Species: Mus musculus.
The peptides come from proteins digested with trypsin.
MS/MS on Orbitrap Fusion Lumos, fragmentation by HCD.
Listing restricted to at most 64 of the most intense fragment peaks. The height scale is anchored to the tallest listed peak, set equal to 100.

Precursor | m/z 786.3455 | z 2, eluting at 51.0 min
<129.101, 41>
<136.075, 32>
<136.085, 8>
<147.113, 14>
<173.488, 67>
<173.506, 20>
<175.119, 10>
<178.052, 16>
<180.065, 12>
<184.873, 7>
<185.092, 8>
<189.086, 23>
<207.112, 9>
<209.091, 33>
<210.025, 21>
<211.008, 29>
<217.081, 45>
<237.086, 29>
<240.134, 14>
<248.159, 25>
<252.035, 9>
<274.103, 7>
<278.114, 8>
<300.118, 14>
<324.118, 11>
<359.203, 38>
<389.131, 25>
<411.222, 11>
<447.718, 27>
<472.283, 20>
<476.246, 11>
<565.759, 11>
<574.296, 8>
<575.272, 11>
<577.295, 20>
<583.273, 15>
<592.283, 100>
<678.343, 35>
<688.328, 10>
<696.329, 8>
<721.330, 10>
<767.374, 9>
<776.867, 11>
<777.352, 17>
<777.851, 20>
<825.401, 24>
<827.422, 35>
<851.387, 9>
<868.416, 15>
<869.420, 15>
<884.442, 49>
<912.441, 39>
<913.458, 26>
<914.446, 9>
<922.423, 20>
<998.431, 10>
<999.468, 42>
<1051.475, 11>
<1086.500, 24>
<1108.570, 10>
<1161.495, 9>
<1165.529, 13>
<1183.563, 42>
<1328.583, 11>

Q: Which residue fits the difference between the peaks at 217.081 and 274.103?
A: The difference is 57.022, which corresponds to glycine (G), residue mass 57.021.

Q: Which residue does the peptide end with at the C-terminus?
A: Arginine, i.e. R.

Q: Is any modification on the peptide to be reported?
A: Yes. Mods: deamidation on N7.

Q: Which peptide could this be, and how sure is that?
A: SEGDPSN(deam)GPEELPSR [0.99]

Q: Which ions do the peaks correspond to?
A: y1 175.119 | a2 189.086 | b2 217.081 | b3 274.103 | int(DPS) 300.118 | y3 359.203 | b4 389.131 | y4 472.283 | y11-H2O 2+ 583.273 | y11 2+ 592.283 | y7 827.422 | y8 884.442 | y9 999.468 | y10 1086.500 | y11-H2O 1165.529 | y11 1183.563

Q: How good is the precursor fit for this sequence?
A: By calculation the m/z is 786.3446, which means an error of +1.1 ppm.